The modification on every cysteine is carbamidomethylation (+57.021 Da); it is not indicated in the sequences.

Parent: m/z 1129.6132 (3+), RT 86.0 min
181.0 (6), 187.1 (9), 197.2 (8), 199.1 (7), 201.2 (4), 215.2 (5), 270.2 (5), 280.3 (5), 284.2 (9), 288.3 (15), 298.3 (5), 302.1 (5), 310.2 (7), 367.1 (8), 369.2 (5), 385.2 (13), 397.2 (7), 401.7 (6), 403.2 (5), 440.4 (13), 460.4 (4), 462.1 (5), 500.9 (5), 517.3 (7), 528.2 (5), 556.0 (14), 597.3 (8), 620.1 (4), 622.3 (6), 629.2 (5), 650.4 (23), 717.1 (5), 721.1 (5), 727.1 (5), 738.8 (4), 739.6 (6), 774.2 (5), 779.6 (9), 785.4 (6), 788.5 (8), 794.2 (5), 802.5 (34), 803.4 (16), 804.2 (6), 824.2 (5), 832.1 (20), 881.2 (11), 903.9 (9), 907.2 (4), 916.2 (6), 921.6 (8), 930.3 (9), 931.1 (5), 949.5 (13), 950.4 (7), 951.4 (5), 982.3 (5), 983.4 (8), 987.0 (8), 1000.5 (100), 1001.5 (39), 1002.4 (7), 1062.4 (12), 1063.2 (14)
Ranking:
1. RLGLPLPSDISEPTVSPVISTVQPTPTSNQQK (prob. 0.90)
PTMs: none; Intensity explained: 54%; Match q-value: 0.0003; Protein's organism: Mus musculus; Observed mass: 3385.818 Da; Order not fixed by the main ion series: R1-L2, G3-L4, P5-L6, P7-D9, S11-V15, P17-V18, S20-Q23, P24-T25, P26-S28, Q30-K32
Ion assignments: y3 403.2 | y4 517.3 | y7 802.5 | y9 1000.5 | b2 270.2 | b4 440.4 | b6 650.4 | b9 949.5 | b10 1062.4 | b15++ 788.5 | b16++ 832.1 | b18++ 930.3 | b19++ 987.0 | y3-H2O 385.2 | y7-NH3 785.4 | b3-NH3 310.2 | y7 isotope 803.4 | b9 isotope 950.4 | y9 isotope 1001.5

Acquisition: Species of origin: Mus musculus. Sample details: material: oncogene-expressing (E1A, HRas G12V) mouse embryonic fibroblasts; genotype: control shRNA (Renilla); medium: DMEM with 10% FBS. The protease used was trypsin. Spectra were acquired by HCD fragmentation; the instrument was Orbitrap Eclipse. Expect fragment mass errors of up to 0.5 m/z.